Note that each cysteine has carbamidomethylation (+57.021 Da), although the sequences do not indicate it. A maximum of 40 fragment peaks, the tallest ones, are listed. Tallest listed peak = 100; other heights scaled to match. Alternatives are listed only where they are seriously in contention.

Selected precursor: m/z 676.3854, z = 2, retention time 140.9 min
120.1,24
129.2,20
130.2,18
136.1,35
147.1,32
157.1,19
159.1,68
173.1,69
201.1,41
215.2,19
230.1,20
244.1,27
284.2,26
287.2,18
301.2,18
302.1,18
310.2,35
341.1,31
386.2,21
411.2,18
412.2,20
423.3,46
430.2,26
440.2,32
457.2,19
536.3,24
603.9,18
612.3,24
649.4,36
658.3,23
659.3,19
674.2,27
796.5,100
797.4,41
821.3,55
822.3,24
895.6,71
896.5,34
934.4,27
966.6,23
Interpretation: VGNDAVFLILYK
Est. probability: 0.99
Modified residues: none; Formula: C65H102N14O17; Calculated monoisotopic mass: 1350.7547 Da; Source protein: Eukaryotic translation initiation factor 3 subunit L (Eif3l, Q8QZY1); Termini: one end was not made by the enzyme; Order not fixed by the main ion series: V1-G2, N3-D4
Matched peaks: imm. F at 120.1, a2 or y1-H2O at 129.2, imm. Y at 136.1, y1 at 147.1, b2 at 157.1, y2 at 310.2, b4 at 386.2, y3 at 423.3, b5-NH3 at 440.2, b5 at 457.2, y4 at 536.3, y5 at 649.4, y6 at 796.5, y6 M+1 at 797.4, y7 at 895.6, y7 M+1 at 896.5, y8 at 966.6

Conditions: This one is from Mus musculus. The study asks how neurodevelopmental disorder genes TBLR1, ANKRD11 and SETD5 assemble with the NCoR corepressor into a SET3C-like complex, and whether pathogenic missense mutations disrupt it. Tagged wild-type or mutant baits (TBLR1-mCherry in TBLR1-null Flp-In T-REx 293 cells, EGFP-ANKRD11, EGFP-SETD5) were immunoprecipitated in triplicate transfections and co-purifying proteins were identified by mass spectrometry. enzyme=trypsin. The spectra were recorded with HCD fragmentation. Fragment m/z values are accurate only to about 0.5.